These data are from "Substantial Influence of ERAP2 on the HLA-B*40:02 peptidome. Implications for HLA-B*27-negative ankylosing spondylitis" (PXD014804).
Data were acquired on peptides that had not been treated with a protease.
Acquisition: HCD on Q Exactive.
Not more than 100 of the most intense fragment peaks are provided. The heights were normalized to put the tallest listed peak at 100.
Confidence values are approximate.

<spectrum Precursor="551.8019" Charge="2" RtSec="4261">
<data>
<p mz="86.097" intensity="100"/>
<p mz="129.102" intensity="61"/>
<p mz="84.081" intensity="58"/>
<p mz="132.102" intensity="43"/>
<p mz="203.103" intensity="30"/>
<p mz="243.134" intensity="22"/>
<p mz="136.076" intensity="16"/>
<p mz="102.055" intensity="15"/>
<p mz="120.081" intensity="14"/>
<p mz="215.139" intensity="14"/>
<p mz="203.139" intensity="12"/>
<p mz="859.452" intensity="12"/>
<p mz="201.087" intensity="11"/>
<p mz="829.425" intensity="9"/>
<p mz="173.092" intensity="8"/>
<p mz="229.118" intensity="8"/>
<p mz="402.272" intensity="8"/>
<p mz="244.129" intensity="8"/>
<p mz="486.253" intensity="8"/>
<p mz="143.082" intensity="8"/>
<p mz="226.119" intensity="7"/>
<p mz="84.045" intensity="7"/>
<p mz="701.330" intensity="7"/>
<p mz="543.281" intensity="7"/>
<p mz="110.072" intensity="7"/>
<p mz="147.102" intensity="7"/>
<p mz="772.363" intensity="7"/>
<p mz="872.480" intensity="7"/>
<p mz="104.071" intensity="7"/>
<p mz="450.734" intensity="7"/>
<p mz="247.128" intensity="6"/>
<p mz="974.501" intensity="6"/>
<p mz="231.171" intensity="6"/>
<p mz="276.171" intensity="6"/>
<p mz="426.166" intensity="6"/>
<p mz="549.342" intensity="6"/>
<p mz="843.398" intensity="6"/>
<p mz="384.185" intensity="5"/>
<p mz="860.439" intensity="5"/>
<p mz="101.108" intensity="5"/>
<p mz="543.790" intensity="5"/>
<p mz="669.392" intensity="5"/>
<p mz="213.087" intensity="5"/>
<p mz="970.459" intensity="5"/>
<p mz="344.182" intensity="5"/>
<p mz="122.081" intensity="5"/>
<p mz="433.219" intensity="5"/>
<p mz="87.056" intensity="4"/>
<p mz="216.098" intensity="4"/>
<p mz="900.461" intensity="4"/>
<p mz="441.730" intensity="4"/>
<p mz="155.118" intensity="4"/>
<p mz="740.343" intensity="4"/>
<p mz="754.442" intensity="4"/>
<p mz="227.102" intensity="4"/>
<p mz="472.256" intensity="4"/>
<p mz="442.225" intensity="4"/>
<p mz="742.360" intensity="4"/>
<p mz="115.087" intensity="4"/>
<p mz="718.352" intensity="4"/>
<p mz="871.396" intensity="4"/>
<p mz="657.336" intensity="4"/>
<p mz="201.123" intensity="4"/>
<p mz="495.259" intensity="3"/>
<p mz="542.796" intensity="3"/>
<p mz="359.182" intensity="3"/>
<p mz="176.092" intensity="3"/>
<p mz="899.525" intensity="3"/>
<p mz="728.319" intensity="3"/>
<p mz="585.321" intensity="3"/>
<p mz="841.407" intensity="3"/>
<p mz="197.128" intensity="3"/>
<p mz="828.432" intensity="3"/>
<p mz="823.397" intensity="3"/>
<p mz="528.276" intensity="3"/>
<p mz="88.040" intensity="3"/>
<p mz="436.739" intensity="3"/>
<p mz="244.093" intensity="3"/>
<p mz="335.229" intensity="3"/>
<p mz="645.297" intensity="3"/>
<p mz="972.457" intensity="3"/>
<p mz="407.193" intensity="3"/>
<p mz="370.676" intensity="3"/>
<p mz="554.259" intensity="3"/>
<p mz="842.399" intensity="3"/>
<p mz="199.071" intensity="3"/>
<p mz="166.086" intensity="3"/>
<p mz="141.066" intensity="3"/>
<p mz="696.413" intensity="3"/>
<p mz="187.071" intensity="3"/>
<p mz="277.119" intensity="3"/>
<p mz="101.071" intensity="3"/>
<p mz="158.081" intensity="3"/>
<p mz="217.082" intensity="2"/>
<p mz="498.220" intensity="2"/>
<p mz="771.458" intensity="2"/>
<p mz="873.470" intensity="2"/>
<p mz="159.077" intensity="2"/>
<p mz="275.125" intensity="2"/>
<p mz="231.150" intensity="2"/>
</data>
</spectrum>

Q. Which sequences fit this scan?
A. KDYFFKAAL
Probability correct: 99%
Lower-ranked matches: none found

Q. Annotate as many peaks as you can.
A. 86.097 -> imm. L/I, 84.081 -> imm. K-NH3, 132.102 -> y1, 136.076 -> imm. Y, 120.081 -> imm. F, 203.139 -> y2, 829.425 -> b6, 402.272 -> y4, 244.129 -> b2, 486.253 -> b8++, 226.119 -> b2-H2O, 701.330 -> b5, 450.734 -> b7++, 974.501 -> y8, 426.166 -> internal DYF, 549.342 -> y5, 101.108 -> a1, 900.461 -> b7, 441.730 -> b7-H2O++, 227.102 -> b2-NH3, 442.225 -> b7-NH3++, 542.796 -> precursor-H2O++, 88.040 -> imm. D, 407.193 -> b3, 554.259 -> b4, 696.413 -> y6

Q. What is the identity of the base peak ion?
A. That's imm. L/I at m/z 86.097, in other words the immonium ion of leucine or isoleucine.